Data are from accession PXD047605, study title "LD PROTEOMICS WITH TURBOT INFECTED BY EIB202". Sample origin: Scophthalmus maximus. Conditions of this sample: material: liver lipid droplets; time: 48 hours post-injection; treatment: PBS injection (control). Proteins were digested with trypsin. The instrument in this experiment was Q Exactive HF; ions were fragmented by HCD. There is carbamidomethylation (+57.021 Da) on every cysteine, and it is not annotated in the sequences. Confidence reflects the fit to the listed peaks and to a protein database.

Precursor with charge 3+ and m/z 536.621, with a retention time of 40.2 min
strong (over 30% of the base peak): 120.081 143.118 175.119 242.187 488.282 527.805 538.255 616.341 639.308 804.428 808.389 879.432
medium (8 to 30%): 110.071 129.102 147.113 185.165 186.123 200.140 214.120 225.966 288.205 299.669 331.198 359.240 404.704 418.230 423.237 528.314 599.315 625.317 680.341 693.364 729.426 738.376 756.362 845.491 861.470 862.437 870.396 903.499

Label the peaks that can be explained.
m/z 175.12: y1
m/z 288.21: y2
m/z 359.24: y3
m/z 488.28: y4
m/z 616.34: y5
m/z 729.43: y6
m/z 214.12: b2
m/z 680.34: b6
m/z 808.39: b7
m/z 404.70: b7++
m/z 879.43: b8
m/z 625.32: b11++
m/z 599.32: y5-NH3
m/z 299.67: y5-H2O++
m/z 186.12: a2
m/z 804.43: p++
m/z 110.07: imm. H

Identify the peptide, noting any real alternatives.
NVTHIDQALQEALR
Reliability: confident
Further peaks fit a co-eluting peptide: VSHLMGMNVTDFTR [z=3] - y3 423.24, y5 639.31, y6 738.38, b8 870.40